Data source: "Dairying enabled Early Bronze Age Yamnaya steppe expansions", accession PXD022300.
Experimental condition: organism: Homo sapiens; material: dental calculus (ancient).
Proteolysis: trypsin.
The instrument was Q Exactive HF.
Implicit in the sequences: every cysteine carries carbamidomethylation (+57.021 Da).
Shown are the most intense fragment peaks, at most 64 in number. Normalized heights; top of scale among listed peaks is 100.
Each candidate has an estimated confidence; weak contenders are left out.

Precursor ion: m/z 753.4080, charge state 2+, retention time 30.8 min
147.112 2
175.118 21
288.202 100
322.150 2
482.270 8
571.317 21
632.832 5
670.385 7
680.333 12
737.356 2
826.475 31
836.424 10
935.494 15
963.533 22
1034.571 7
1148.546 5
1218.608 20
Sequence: AAVTEAHGVVPADIR, confident, 99%
Theoretical neutral mass: 1504.7998 Da
Share of listed intensity explained: 97%
Cleavages seen: 9 of 14
Observed mass: 1504.801 Da
Assigned peaks: y2 at 288.202, y8 at 826.475, y9 at 963.533, y1 at 175.118, y5 at 571.317, b13 at 1218.608, b10 at 935.494, b7 at 680.333, b9 at 836.424, y9^2 at 482.270, y10 at 1034.571, y6 at 670.385, y12^2 at 632.832, b8 at 737.356